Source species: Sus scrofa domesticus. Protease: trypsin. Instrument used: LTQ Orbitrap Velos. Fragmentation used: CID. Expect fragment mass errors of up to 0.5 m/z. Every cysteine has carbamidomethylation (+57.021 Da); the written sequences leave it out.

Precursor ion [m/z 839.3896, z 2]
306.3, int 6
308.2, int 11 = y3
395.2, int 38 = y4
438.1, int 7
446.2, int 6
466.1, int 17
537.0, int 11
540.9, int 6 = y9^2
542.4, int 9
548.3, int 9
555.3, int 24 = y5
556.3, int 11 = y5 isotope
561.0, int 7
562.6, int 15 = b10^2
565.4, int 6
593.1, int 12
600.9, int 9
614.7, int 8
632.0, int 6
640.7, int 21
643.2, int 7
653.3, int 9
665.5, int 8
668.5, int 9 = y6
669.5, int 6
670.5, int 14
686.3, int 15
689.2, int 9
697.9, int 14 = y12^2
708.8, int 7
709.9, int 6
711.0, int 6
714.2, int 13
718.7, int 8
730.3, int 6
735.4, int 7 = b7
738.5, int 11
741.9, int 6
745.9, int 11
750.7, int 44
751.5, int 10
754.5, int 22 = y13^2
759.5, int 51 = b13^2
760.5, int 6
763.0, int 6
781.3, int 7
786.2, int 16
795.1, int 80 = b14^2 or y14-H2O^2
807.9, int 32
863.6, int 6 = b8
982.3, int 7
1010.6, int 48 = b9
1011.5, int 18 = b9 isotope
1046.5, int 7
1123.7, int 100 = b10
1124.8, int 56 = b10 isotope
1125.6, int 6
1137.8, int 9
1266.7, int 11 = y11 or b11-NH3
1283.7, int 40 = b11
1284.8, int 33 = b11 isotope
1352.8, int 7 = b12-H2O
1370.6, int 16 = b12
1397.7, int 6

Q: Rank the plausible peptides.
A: AVLQEGHQFLCSM(+15.99)AA
Confidence: almost certain

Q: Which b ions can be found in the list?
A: b7, b8, b9, b10, b11, b12 and b13.